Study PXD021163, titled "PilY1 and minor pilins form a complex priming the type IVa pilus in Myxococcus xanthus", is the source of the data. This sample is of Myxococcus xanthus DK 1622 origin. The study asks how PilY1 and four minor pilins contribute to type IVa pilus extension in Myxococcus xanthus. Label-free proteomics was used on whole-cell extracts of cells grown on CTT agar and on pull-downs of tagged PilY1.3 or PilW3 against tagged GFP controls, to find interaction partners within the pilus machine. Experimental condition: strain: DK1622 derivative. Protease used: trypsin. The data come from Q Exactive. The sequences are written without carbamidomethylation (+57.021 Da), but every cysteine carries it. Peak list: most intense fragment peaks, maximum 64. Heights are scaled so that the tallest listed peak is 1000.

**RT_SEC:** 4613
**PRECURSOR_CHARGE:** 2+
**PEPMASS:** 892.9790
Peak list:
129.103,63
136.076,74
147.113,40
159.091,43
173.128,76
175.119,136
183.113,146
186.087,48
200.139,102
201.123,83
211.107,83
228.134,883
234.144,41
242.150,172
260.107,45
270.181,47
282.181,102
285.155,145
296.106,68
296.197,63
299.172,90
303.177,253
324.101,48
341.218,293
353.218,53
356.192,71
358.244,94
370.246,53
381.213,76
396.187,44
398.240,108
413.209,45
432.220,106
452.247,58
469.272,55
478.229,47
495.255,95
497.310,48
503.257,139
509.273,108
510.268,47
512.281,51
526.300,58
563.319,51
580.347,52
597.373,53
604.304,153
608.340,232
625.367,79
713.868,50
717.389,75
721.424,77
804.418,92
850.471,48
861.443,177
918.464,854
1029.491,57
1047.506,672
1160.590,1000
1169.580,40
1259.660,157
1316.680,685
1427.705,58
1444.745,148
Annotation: y1 at 175.119, y2 at 303.177, y3 at 432.220, y4 at 503.257, y5 at 604.304, y6 at 717.389, y7 at 804.418, y8 at 861.443, y9 at 918.464, y10 at 1047.506, y11 at 1160.590, y12 at 1259.660, y13 at 1316.680, y14 at 1444.745, b2 at 228.134, b3 at 341.218, b4 at 469.272, b5 at 526.300, b6 at 625.367, y10-H2O at 1029.491, y14-NH3 at 1427.705, y14-H2O++ at 713.868, b2-NH3 at 211.107, b4-NH3 at 452.247, b5-NH3 at 509.273, b6-NH3 at 608.340, b7-NH3 at 721.424, b8-NH3 at 850.471, a2 at 200.139, a6 at 597.373, int. SL-CO at 173.128, int. SL-H2O at 183.113, int. QG at 186.087, int. SL at 201.123, int. LQ at 242.150, int. GVL at 270.181, int. QGV at 285.155, int. LQG at 299.172, int. NLQ at 356.192, int. LQGV at 398.240
Potential peptides: {"LNLQGVLEGGSLTAEQR": 0.99}
PTMs: none
Formula: C75H129N23O27
Share of listed intensity explained: 85%
Bonds covered: 15 of 16
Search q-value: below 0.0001
Measured neutral mass: 1783.943 Da
Order taken from the database: L1-N2